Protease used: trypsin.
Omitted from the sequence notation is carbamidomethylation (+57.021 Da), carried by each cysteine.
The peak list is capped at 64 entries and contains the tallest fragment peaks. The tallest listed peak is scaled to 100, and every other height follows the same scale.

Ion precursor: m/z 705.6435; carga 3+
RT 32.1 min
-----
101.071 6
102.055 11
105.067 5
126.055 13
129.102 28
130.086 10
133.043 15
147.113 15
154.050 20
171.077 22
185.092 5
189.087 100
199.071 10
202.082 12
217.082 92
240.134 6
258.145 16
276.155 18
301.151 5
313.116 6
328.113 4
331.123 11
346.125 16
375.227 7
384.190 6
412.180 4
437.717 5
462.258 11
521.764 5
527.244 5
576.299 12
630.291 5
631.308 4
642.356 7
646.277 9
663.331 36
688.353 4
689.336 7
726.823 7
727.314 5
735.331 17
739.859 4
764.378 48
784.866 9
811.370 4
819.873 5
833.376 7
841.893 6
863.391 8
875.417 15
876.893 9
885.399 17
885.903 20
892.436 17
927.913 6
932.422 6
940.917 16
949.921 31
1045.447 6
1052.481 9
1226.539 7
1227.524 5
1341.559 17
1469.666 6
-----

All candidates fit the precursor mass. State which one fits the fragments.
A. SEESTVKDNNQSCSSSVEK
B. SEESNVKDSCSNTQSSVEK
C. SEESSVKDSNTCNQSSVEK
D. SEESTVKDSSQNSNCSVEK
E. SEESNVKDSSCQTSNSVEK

Pick E, SEESNVKDSSCQTSNSVEK. The matched b and y ions number 9 for A, 16 for B, 10 for C, 10 for D and 20 for E.

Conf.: 0.99
Marked peaks:
147.113	y1
276.155	y2
375.227	y3
462.258	y4
576.299	y5
663.331	y6
764.378	y7
892.436	y8
1052.481	y9
1226.539	y11
1341.559	y12
1469.666	y13
735.331	y13^2+
784.866	y14^2+
841.893	y15^2+
885.399	y16^2+
949.921	y17^2+
217.082	b2
346.125	b3
646.277	b6
129.102	y1-18
130.086	y1-17
258.145	y2-18
875.417	y8-17
437.717	y8-18^2+
726.823	y13-17^2+
833.376	y15-17^2+
876.893	y16-17^2+
940.917	y17-18^2+
199.071	b2-18
328.113	b3-18
1045.447	b10-18
189.087	a2
202.082	SN internal
301.151	SNV internal
313.116	ESN-18 internal
331.123	ESN internal
101.071	imm(Q)
102.055	imm(E)
133.043	imm(C(cam))
885.903	y16^2+ M+1